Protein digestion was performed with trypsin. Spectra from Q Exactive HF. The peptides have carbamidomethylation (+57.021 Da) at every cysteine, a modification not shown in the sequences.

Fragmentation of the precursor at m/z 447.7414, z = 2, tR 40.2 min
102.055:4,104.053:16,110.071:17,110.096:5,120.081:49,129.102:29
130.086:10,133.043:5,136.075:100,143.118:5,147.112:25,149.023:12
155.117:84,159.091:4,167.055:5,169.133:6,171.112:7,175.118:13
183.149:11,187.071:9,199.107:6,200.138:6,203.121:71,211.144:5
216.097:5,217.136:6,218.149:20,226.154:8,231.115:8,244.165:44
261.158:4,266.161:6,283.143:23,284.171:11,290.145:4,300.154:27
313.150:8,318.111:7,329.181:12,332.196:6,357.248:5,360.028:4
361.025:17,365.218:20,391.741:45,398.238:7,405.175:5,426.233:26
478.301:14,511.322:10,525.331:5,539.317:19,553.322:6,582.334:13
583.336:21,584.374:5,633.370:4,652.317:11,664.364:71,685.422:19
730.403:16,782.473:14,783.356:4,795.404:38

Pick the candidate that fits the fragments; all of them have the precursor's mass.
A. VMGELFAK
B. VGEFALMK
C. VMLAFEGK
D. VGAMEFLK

Option A.

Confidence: high
Assignments: {"102.055": "E immonium", "104.053": "M immonium", "120.081": "F immonium", "129.102": "y1-H2O", "130.086": "y1-NH3", "147.112": "y1", "200.138": "y2-H2O", "203.121": "a2", "218.149": "y2", "231.115": "b2", "300.154": "GEL internal", "318.111": "MGE internal", "332.196": "LFA internal", "365.218": "y3", "478.301": "y4", "664.364": "y6", "795.404": "y7"}